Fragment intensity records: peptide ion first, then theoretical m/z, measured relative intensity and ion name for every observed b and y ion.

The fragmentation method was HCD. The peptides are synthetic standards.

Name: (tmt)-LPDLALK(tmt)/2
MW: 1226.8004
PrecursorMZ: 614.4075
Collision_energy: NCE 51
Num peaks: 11
343.254 989 b(1)
376.276 999 y(1)
440.307 40 b(2)
489.360 509 y(2)
555.334 789 b(3)
560.397 300 y(3)
668.418 130 b(4)
673.481 200 y(4)
739.455 60 b(5)
788.508 60 y(5)
885.561 90 y(6)

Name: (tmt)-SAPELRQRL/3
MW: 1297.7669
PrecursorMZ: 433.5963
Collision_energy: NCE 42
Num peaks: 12
132.102 30 y(1)
286.685 589 y(4) 2+
288.203 40 y(2)
317.202 340 b(1)
343.227 160 y(5) 2+
388.239 999 b(2)
416.262 140 y(3)
456.275 40 y(7) 2+
485.292 30 b(3)
491.793 20 y(8) 2+
506.293 40 b(7) 2+
614.335 240 b(4)

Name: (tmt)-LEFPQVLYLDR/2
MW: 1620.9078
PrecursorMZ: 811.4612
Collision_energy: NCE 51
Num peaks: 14
175.119 789 y(1)
290.146 70 y(2)
343.254 559 b(1)
403.230 40 y(3)
472.297 999 b(2)
566.293 60 y(4)
619.365 729 b(3)
679.377 30 y(5)
716.418 60 b(4)
778.446 20 y(6)
844.477 210 b(5)
943.545 20 b(6)
1003.557 20 y(8)
1150.625 10 y(9)

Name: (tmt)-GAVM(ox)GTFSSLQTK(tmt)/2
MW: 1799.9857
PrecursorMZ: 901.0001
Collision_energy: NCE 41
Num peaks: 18
287.192 430 b(1)
358.229 999 b(2)
376.276 539 y(1)
457.297 609 b(3)
477.323 440 y(2)
604.333 40 b(4)
605.382 270 y(3)
661.354 30 b(5)
718.466 180 y(4)
762.402 30 b(6)
805.498 200 y(5)
892.530 140 y(6)
909.470 10 b(7)
996.502 10 b(8)
1039.599 170 y(7)
1083.534 10 b(9)
1140.646 30 y(8)
1197.668 70 y(9)

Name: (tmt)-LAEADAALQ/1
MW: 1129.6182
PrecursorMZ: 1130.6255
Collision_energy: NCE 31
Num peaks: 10
147.076 20 y(1)
260.160 20 y(2)
343.254 210 b(1)
414.291 180 b(2)
543.334 380 b(3)
614.371 170 b(4)
729.398 999 b(5)
800.435 609 b(6)
871.472 749 b(7)
984.556 280 b(8)

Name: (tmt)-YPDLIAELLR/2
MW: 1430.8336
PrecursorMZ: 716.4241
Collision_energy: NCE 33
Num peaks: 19
175.119 390 y(1)
288.203 30 y(2)
393.234 999 b(1)
401.287 220 y(3)
490.286 20 b(2)
520.311 20 y(9) 2+
530.330 30 y(4)
601.367 60 y(5)
605.313 460 b(3)
714.451 60 y(6)
718.397 190 b(4)
827.535 480 y(7)
831.481 140 b(5)
902.518 90 b(6)
942.562 30 y(8)
1031.561 240 b(7)
1039.615 899 y(9)
1144.645 110 b(8)
1257.729 100 b(9)

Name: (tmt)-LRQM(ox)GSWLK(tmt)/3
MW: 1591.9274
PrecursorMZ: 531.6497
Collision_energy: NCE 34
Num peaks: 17
245.184 20 y(2) 2+
250.181 150 b(2) 2+
314.211 110 b(3) 2+
338.223 70 y(3) 2+
343.254 50 b(1)
376.276 969 y(1)
387.728 50 b(4) 2+
416.239 60 b(5) 2+
459.755 140 b(6) 2+
489.360 999 y(2)
499.355 60 b(2)
552.795 140 b(7) 2+
609.337 90 b(8) 2+
625.847 30 y(8) 2+
675.439 400 y(3)
762.471 130 y(4)
819.493 190 y(5)

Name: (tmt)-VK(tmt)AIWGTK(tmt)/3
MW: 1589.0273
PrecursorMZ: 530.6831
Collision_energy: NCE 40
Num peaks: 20
329.239 290 b(1)
343.752 450 b(2) 2+
376.276 639 y(1)
379.270 999 b(3) 2+
435.812 719 b(4) 2+
477.323 260 y(2)
528.852 190 b(5) 2+
534.345 899 y(3)
557.363 150 b(6) 2+
607.887 50 b(7) 2+
631.405 300 y(7) 2+
686.497 190 b(2)
720.424 959 y(4)
757.534 230 b(3)
833.508 200 y(5)
870.618 190 b(4)
904.545 370 y(6)
1056.697 40 b(5)
1113.719 50 b(6)
1214.766 20 b(7)

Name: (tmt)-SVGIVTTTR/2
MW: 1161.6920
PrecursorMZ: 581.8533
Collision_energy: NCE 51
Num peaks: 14
175.119 450 y(1)
276.167 80 y(2)
317.202 340 b(1)
377.214 40 y(3)
416.271 160 b(2)
473.292 999 b(3)
478.262 40 y(4)
577.330 30 y(5)
586.376 509 b(4)
685.445 100 b(5)
690.414 10 y(6)
747.436 30 y(7)
786.492 10 b(6)
846.504 10 y(8)

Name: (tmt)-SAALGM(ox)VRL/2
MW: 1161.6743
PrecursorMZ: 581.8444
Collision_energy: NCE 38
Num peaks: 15
132.102 53 y(1)
288.203 158 y(2)
317.202 421 b(1)
387.271 237 y(3)
388.239 342 b(2)
459.276 657 b(3)
516.297 289 b(8) 2+
572.361 579 b(4)
591.328 79 y(5)
629.382 999 b(5)
704.412 53 y(6)
775.449 53 y(7)
776.417 342 b(6)
846.487 53 y(8)
875.486 53 b(7)